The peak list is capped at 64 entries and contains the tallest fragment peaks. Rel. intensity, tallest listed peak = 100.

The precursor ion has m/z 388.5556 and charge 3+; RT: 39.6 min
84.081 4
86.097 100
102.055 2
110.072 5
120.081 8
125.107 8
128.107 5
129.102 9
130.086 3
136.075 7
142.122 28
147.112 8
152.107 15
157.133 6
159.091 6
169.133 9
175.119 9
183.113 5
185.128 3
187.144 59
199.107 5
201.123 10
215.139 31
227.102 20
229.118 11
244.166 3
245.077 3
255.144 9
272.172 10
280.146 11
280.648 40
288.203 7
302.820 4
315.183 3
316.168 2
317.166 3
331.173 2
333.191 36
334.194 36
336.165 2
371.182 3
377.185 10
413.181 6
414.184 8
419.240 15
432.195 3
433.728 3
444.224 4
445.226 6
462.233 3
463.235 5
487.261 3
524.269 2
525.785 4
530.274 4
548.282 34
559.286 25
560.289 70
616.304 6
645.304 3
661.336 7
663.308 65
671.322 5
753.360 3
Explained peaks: imm L/I = 86.097; imm E = 102.055; imm H = 110.072; a2 = 157.133; y1 = 175.119; b2 = 185.128; y2-17 = 255.144; y2 = 272.172; y7(2+) = 377.185; y8(2+) = 433.728; y5 = 487.261; y10(2+) = 525.785; y6 = 616.304; y7 = 753.360
Candidate sequences:
#1 LALLHEGTGPR, probability 99%
Modifications: none
Elemental formula: C51H86N16O15
Error: -0.8 ppm
Cleavages seen: 8 of 10
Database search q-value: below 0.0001
Protein match: Structural maintenance of chromosomes protein 3 (Smc3, Q9CW03)
Species: Mus musculus
Neutral mass: 1162.645 Da
Order taken from the database: G7-G9

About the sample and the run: The sample was prepared from Mus musculus. Sample details: strain: C57BL/6; material: jejunum enterocytes. The protein sample was treated with trypsin for digestion. Fragmented by HCD.